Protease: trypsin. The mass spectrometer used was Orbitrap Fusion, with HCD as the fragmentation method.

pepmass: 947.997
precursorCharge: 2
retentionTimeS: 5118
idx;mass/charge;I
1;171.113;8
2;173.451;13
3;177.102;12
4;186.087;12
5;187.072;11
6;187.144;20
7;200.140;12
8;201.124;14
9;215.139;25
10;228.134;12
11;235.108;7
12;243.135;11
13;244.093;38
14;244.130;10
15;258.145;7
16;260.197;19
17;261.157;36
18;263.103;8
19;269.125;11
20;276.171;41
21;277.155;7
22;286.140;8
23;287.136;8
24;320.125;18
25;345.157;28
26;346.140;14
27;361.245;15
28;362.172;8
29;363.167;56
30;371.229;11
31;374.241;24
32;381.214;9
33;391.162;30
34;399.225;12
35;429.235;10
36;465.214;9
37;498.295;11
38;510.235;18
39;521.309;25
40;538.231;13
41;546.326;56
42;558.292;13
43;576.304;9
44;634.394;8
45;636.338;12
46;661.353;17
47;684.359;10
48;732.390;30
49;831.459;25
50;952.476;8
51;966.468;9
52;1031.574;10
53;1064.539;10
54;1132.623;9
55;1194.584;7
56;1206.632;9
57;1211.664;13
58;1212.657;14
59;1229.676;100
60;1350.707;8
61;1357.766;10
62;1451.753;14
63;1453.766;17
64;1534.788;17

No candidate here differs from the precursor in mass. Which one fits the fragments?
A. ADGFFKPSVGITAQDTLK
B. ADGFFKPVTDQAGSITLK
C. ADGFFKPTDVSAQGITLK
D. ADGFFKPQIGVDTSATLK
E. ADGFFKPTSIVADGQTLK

Choice E, ADGFFKPTSIVADGQTLK. b and y ions matched to peaks: 9 for A, 9 for B, 10 for C, 9 for D and 15 for E.

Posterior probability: 0.99
Marked peaks: b2 187.072 | b3 244.093 | y2 260.197 | internal-GQT-18 269.125 | internal-PTS 286.140 | internal-GQT 287.136 | internal-DGF 320.125 | y3 361.245 | a4 363.167 | internal-SIVA 371.229 | b4 391.162 | internal-PTSI 399.225 | internal-PTSIV 498.295 | a5 510.235 | b5 538.231 | y5 546.326 | y6 661.353 | y7 732.390 | y8 831.459 | y10 1031.574 | b10 1064.539 | y11 1132.623 | y12-18 1211.664 | y12-17 1212.657 | y12 1229.676 | y13 1357.766